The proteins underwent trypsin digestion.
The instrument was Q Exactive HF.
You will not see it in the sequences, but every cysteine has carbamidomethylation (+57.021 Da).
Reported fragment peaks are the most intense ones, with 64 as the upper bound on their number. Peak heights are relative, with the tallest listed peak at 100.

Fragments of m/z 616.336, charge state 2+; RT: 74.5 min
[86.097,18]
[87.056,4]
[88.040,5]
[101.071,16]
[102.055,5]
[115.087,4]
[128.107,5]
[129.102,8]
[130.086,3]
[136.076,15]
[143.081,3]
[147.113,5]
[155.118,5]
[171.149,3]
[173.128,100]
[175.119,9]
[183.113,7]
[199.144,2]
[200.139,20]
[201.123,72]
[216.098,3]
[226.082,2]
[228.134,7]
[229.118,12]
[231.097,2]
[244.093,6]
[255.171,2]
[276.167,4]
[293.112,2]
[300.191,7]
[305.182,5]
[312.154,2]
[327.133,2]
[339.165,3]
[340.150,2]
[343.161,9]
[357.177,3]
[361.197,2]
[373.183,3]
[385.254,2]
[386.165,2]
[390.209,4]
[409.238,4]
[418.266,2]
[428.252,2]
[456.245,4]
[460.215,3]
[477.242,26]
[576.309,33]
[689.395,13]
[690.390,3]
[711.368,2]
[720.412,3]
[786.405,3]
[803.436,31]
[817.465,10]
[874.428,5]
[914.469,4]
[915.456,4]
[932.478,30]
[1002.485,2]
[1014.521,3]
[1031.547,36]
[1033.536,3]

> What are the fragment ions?
175.12 y(1) +R, 276.17 y(2) +T, 390.21 y(3) +N, 477.24 y(4) +S, 576.31 y(5) +V, 689.40 y(6) +L, 803.44 y(7) +N, 932.48 y(8) +E, 1031.55 y(9) +V, 201.12 b(2) +TV, 300.19 b(3) +V, 373.18 y(3)-NH3, 460.22 y(4)-NH3, 786.41 y(7)-NH3, 914.47 y(8)-H2O, 915.46 y(8)-NH3, 1014.52 y(9)-NH3, 183.11 b(2)-H2O, 173.13 a(2), 171.15 int VV-CO, 199.14 int VV, 200.14 int NL-CO, 216.10 int NT, 226.08 int EN-H2O, 228.13 int NL, 229.12 int VE, 244.09 int EN, 339.17 int ENL-H2O, 343.16 int VEN, 357.18 int ENL, 456.25 int VENL, 86.10 L/I immonium, 87.06 N immonium, 102.06 E immonium

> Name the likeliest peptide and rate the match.
- TVVENLVSNTR, probability 0.99